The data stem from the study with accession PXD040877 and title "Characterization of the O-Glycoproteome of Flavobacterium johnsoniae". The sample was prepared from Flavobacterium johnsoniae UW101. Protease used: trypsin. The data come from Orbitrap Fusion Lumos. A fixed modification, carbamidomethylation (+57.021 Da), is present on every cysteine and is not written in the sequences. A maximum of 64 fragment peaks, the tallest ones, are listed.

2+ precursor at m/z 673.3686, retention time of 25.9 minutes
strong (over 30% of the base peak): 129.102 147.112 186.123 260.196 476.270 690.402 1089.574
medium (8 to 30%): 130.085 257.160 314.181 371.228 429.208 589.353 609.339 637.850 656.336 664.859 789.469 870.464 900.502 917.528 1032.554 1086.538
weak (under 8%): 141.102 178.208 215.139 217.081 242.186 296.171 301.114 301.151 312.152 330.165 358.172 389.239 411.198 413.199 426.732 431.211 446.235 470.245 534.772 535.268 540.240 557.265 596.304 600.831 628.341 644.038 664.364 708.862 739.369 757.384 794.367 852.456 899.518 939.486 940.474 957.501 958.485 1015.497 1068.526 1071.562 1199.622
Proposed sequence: AGKGDQVTISEIK - 99%
PTMs: none
Theoretical neutral mass: 1344.7249 Da
Backbone bonds with an ion: 12 of 12
Protein: GldM (gldM, A5FIT0)
Precursor neutral mass: 1344.723 Da
Order taken from the database: none
Assigned peaks:
129.102: y1-H2O+
130.085: y1-NH3+
147.112: y1+
186.123: int. GK
215.139: int. TI
217.081: int. SE
242.186: y2-H2O+
257.160: b3+
260.196: y2+
296.171: b4-H2O+
301.114: int. GDQ
301.151: int. KGD
312.152: int. ISE-H2O
314.181: b4+
330.165: int. ISE
358.172: int. GKGD
371.228: y3-H2O+
389.239: y3+
411.198: b5-H2O+
426.732: b9-H2O++
429.208: b5+
431.211: int. TISE
470.245: b10-H2O++
476.270: y4+
534.772: b11-H2O++
540.240: b6-NH3+
557.265: b6+
589.353: y5+
600.831: y11-NH3++
609.339: y11++
628.341: a7+
637.850: y12++
656.336: b7+
664.364: precursor-H2O++
664.859: precursor-NH3++
690.402: y6+
739.369: b8-H2O+
757.384: b8+
789.469: y7+
852.456: b9-H2O+
870.464: b9+
899.518: y8-H2O+
900.502: y8-NH3+
917.528: y8+
939.486: b10-H2O+
940.474: b10-NH3+
957.501: b10+
1032.554: y9+
1068.526: b11-H2O+
1071.562: y10-H2O+
1086.538: b11+
1089.574: y10+
1199.622: b12+